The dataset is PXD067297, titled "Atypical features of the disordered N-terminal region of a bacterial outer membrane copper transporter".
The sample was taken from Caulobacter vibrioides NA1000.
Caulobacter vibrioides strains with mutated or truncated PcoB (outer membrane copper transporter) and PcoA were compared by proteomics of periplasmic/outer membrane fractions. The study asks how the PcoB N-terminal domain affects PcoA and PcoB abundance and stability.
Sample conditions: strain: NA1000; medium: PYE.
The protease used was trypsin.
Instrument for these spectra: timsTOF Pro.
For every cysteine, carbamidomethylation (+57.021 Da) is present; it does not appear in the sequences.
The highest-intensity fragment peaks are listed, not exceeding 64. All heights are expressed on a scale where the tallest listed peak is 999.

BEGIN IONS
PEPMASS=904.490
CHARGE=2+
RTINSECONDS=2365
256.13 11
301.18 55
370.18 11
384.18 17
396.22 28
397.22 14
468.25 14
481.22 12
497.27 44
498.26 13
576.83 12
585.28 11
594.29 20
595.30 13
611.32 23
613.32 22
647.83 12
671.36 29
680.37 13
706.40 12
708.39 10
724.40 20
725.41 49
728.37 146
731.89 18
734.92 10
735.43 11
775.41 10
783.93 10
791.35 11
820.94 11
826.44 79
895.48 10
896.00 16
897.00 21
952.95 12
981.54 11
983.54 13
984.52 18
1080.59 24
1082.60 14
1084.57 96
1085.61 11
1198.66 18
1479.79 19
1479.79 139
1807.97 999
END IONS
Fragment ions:
- 301.18: y3
- 671.36: y6
- 728.37: y7
- 983.54: y10
- 1084.57: y11
- 1479.79: y15
- 783.93: y16^2
- 497.27: b6
- 611.32: b7
- 724.40: b8
- 981.54: b11
- 1080.59: b12
- 647.83: y13-NH3^2
- 731.89: y15-NH3^2
- 775.41: y16-NH3^2
- 594.29: b7-NH3
- 706.40: b8-H2O
- 895.48: precursor-H2O^2
- 1807.97: precursor
- 256.13: internal ASP
- 396.22: internal PANI
Interpretation: LGASPANITGVVGPCIGPK
Confidence in the match: 0.99
Mods: only the fixed ones | Calculated monoisotopic mass: 1806.9662 Da | Explained intensity: 79% | Bonds covered: 10 of 18 | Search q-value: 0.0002 | Organism: Caulobacter vibrioides | Neutral mass: 1806.965 Da | Termini: one end was not made by the enzyme | Order not shown by the fragments: L1-A3, P5-A6, G10-V11, P14-I16, G17-K19